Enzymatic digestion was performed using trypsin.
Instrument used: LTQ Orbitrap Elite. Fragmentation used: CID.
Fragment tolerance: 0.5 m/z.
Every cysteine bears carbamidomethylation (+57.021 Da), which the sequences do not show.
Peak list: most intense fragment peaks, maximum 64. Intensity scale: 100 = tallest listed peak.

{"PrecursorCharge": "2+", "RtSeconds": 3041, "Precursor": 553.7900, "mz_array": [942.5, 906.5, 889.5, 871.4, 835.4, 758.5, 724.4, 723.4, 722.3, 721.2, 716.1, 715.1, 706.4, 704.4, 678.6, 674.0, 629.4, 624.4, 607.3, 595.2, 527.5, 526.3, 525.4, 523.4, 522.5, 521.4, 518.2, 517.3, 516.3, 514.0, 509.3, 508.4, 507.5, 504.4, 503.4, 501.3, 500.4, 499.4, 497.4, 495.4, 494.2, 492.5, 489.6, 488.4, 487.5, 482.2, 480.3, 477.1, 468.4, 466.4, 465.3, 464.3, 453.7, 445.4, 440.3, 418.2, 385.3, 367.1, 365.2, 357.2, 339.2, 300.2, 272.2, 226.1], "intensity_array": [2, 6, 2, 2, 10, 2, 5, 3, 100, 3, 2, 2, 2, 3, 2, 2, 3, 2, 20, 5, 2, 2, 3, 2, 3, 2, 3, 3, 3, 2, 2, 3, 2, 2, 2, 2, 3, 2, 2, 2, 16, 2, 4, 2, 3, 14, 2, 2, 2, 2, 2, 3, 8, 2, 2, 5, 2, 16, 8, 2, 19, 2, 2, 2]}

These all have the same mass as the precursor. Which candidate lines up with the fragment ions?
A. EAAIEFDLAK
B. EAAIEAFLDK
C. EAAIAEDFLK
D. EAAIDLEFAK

Option D.

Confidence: high
Ion assignments:
m/z 365.2: y3
m/z 367.1: b4-18
m/z 418.2: y7(2+)
m/z 453.7: y8(2+)
m/z 482.2: b5-18
m/z 494.2: y4
m/z 495.4: y4+i
m/z 595.2: b6-18
m/z 607.3: y5
m/z 722.3: y6
m/z 723.4: y6+i
m/z 724.4: b7-18
m/z 835.4: y7
m/z 906.5: y8
m/z 942.5: b9-18